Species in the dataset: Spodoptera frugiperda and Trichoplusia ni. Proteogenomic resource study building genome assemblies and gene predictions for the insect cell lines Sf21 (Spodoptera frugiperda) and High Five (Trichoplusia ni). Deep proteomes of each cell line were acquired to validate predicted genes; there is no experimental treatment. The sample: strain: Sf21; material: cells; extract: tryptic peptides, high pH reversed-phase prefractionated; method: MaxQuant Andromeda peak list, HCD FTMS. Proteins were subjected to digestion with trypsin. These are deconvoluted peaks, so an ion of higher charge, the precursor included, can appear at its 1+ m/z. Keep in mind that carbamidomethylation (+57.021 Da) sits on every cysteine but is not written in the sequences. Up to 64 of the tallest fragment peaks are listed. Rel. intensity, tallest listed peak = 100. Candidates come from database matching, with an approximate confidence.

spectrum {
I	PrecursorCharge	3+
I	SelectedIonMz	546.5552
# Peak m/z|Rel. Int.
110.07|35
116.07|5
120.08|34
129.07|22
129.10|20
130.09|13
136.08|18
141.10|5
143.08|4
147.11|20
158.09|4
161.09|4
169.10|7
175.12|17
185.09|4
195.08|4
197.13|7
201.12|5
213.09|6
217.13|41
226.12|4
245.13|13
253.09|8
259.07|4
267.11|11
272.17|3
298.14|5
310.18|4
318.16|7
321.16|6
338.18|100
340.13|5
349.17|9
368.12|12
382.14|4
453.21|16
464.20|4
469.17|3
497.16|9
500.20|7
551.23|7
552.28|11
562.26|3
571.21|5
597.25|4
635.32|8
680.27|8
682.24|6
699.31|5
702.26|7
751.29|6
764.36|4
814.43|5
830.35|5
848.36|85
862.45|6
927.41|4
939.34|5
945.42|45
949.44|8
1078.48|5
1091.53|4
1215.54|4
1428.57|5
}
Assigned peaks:
110.07 → immonium H
129.07 → b2
136.08 → immonium Y
158.09 → y1-NH3
175.12 → y1
321.16 → y2-NH3
338.18 → y2
368.12 → internal N[Deamidated]DH
382.14 → internal DHE
453.21 → y3
497.16 → internal N[Deamidated]DHE
552.28 → y4
635.32 → y5-CH4SO
682.24 → b7
699.31 → y5
939.34 → b9
949.44 → y8-CH4SO
1078.48 → y9-CH4SO
1215.54 → y10-CH4SO
First choice: GAN[Deamidated]DHEGQEM[Oxidation]VDYR
Assignment confidence: strong, 85%
Other contenders: something else, very weak, 15%
PTMs: deamidation on N3 and oxidation on M10
Elemental formula: C65H96N20O28S
Monoisotopic mass: 1636.6424 Da
Precursor error: +0.9 ppm
Bonds covered: 7 of 13
Protein match: Protein arginine N-methyltransferase (LOC118262389, A0A9R0CUD5)
Protein positions: 532-545
Precursor neutral mass: 1636.644 Da
Order taken from the database: G1-A2, N3-G7, Q8-E9